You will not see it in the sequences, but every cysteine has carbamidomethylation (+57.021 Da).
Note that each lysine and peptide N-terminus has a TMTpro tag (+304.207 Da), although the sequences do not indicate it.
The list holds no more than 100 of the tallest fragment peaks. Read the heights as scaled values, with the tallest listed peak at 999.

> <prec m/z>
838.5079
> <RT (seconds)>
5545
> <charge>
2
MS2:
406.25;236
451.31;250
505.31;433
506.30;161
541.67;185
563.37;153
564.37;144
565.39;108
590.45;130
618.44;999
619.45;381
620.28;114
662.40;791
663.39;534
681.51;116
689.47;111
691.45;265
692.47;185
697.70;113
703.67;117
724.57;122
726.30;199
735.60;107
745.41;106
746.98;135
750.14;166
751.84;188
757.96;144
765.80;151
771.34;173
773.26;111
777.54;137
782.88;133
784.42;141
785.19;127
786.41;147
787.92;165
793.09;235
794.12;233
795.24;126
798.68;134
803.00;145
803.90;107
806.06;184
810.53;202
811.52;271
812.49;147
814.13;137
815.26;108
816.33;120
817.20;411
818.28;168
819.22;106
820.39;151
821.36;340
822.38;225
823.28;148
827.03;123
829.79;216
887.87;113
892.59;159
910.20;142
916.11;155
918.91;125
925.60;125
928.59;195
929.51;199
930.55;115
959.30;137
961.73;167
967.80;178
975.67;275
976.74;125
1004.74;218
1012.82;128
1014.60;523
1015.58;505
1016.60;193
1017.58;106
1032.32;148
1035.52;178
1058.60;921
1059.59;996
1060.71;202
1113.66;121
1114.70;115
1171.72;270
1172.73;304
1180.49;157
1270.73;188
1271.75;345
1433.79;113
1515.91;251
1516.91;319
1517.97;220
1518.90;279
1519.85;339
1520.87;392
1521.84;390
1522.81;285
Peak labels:
- 563.37: y4
- 662.40: y5 +V
- 777.54: y6 +D
- 1058.60: y9 +PAL
- 1171.72: y10 +I
- 1270.73: y11 +V
- 406.25: b1 +T
- 505.31: b2 +V
- 618.44: b3 +I
- 786.41: b5 +PA
- 1014.60: b7 +LD
- 1113.66: b8 +V
- 590.45: a3
- 829.79: p-H2O²⁺
- 506.30: b2 iso1
- 619.45: b3 iso1
Possible sequences:
1) TVIPALDVFQLR, probability 0.99
Mods: only the fixed ones | Chemical formula: C72[13C]7H131N17[15N]2O20 | Mass error: +1.1 ppm | Matched intensity: 26% | Bond coverage: 7 of 11 | Source protein: Membrane-associated phosphatidylinositol transfer protein 2 (PITPNM2, Q9BZ72) | Protein positions: 738-749 | Species: Homo sapiens | Order not fixed by the main ion series: P4-A5, F9-R12

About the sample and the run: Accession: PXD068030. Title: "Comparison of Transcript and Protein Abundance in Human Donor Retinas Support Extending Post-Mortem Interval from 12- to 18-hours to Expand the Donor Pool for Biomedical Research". The sample comes from Homo sapiens. Experimental condition: material: retina (macular punch inferior to fovea); mixed in multiplex: post-mortem interval 12 h and 18 h, 7 donors; fraction: high pH fraction 32% acetonitrile. Proteins were subjected to digestion with trypsin. These are CID spectra acquired on Orbitrap Eclipse. Low-resolution MS/MS; allow 0.5 m/z on fragment masses.